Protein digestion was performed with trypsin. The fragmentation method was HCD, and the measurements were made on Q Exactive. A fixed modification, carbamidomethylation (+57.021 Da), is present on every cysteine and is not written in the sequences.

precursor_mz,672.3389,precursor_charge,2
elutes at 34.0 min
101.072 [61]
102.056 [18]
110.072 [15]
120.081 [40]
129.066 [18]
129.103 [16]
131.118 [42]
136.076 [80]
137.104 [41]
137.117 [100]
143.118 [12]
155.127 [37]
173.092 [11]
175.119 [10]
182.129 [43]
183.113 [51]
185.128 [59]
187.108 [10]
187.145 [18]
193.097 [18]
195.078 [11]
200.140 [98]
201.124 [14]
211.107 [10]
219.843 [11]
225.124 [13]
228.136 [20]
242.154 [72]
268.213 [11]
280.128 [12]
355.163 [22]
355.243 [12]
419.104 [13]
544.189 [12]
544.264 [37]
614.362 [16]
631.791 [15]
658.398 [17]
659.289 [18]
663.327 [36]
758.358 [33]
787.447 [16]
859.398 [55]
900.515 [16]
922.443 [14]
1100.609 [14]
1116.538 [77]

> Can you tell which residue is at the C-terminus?
R, that is, arginine.

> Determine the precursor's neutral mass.
1342.663 Da, from (m/z − 1.00728) × 2.

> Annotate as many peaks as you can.
101.072 (a1); 102.056 (imm. E); 185.128 (y1); 200.140 (a2); 211.107 (b2-NH3); 228.136 (b2); 355.163 (b4-NH3); 544.264 (y4); 659.289 (y5); 663.327 (parent-H2O^2); 758.358 (y6); 859.398 (y7); 1116.538 (y10)

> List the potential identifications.
QVSGLTVDTEER[+10.0083]
Certainty: 0.99

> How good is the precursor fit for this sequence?
The calculated m/z is 672.3375, so the error is +2.1 ppm.

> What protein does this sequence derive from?
Eukaryotic translation initiation factor 4 gamma 3 (EIF4G3, O43432, Homo sapiens), residues 776 to 787.

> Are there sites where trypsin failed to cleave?
No missed cleavages.